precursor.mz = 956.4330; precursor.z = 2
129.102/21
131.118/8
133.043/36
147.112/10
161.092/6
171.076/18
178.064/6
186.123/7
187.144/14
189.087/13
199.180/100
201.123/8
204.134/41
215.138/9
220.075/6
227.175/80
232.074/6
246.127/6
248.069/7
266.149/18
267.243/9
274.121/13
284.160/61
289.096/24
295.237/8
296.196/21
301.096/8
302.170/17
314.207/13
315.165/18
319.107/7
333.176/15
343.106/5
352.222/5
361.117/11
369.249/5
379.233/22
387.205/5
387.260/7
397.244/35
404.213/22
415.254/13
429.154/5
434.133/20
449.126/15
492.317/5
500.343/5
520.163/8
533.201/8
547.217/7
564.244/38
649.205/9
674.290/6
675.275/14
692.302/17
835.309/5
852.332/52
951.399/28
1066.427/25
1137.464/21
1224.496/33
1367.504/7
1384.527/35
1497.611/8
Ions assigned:
147.112	y(1)
204.134	y(2)
333.176	y(3)
404.213	y(4)
564.244	y(5)
692.302	y(6)
852.332	y(7)
951.399	y(8)
1066.427	y(9)
1137.464	y(10)
1224.496	y(11)
1384.527	y(12)
1497.611	y(13)
227.175	b(2)
314.207	b(3)
415.254	b(4)
129.102	y(1)-18
186.123	y(2)-18
315.165	y(3)-18
547.217	y(5)-17
674.290	y(6)-18
675.275	y(6)-17
835.309	y(7)-17
1367.504	y(12)-17
296.196	b(3)-18
397.244	b(4)-18
199.180	a(2)
387.260	a(4)
161.092	internal-ST-28
171.076	internal-ST-18
187.144	internal-TL-28
189.087	internal-ST
201.123	internal-LS
215.138	internal-TL
220.075	internal-C[+57.0215]S-28
232.074	internal-C[+57.0215]A
246.127	internal-LC[+57.0215]-28
248.069	internal-C[+57.0215]S
274.121	internal-LC[+57.0215]
284.160	internal-LST-18
289.096	internal-C[+57.0215]Q
301.096	internal-C[+57.0215]SA-18
302.170	internal-LST
319.107	internal-C[+57.0215]SA
343.106	internal-C[+57.0215]AE-18
361.117	internal-C[+57.0215]AE
434.133	internal-C[+57.0215]SAD
449.126	internal-C[+57.0215]QC[+57.0215]
520.163	internal-C[+57.0215]QC[+57.0215]A
133.043	imm. C(cam)
Best candidate: LLSTLC[+57.0215]SADVC[+57.0215]QC[+57.0215]AEGK
Confidence in the match: confident, 99%
Mods: carbamidomethylation on C6, carbamidomethylation on C11 and carbamidomethylation on C13 | Chemical formula: C76H130N22O29S3 | Error: -1.1 ppm | Intensity explained: 89% | Bond coverage: 15 of 16 | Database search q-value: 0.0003

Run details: Origin (species): Equus caballus. Synovial fluid treated with hyaluronidase and filtered; native or ProteoMiner-depleted; trypsin (plus Lys-C for depleted) digestion; nanoLC Q Exactive, 60, 90 or 120 min gradients. Conditions of this sample: material: synovial fluid; extract: ProteoMiner depleted. Digested with trypsin. The spectra were recorded on Q Exactive.